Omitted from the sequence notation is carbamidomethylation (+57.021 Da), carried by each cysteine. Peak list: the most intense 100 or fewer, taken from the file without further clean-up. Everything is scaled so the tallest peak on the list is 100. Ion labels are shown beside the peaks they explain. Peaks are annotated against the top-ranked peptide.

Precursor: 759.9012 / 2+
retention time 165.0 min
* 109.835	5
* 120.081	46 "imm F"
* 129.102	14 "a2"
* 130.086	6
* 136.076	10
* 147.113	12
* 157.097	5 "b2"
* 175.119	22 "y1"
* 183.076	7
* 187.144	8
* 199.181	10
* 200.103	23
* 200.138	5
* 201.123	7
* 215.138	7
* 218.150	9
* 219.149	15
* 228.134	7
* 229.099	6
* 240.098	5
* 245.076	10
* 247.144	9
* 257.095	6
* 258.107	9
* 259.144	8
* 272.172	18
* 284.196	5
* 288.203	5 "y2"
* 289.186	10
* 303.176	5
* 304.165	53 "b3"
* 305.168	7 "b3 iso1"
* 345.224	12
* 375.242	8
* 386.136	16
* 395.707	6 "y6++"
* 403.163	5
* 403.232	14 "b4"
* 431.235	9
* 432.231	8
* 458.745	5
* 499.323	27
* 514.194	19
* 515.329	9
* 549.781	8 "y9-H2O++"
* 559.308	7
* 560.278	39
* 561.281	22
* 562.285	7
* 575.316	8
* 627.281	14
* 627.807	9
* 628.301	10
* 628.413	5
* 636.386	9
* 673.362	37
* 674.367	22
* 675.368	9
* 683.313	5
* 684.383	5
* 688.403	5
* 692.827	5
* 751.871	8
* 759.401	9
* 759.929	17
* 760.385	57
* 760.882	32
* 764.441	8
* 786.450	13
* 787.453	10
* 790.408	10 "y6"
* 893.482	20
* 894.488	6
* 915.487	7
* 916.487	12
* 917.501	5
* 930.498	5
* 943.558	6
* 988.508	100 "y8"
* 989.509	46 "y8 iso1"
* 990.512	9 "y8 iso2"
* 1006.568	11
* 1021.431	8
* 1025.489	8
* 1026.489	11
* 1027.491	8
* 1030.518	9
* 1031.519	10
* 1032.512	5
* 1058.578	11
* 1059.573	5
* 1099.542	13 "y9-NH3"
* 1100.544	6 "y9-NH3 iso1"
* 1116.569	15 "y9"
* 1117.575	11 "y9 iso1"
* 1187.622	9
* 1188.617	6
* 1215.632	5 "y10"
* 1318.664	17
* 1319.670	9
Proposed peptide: GVFVQPTPFEEIR
Conf.: 99%
Mods: none
Chemical formula: C71H107N17O20
Precursor error: +0.0 ppm
Precursor neutral mass: 1517.788 Da

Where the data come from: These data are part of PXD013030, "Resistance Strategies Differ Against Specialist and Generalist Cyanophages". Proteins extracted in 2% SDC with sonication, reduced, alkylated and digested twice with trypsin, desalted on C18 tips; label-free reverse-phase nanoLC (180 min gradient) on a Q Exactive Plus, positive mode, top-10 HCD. Conditions of this sample: organism: Synechococcus; treatment: cyanophage infection. The proteins underwent trypsin digestion. Fragmentation mode: HCD.